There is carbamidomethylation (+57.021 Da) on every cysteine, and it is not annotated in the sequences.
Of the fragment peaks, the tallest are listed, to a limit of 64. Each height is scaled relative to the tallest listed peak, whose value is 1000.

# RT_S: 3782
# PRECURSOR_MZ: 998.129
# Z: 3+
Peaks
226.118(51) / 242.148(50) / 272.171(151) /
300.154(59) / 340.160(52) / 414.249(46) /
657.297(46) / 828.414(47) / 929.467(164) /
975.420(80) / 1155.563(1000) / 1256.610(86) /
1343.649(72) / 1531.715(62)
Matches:
- ADIQDTTETPQNFSTSTPETDAVEAAPR	90%
Calculated mass: 2991.3581 Da
Matched intensity: 98%
Ion assignments:
ion	m/z
int(PQ)	226.118
int(IQ)	242.148
y2	272.171
b3	300.154
int(PQN)	340.160
y4	414.249
y8	828.414
y9	929.467
b9	975.420
y11	1155.563
y12	1256.610
y13	1343.649
y15	1531.715

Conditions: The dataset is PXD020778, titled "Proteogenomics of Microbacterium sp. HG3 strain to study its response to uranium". The material is from Microbacterium sp. Sample conditions: strain: HG3. Digestion protease: trypsin. MS instrument: Q Exactive HF.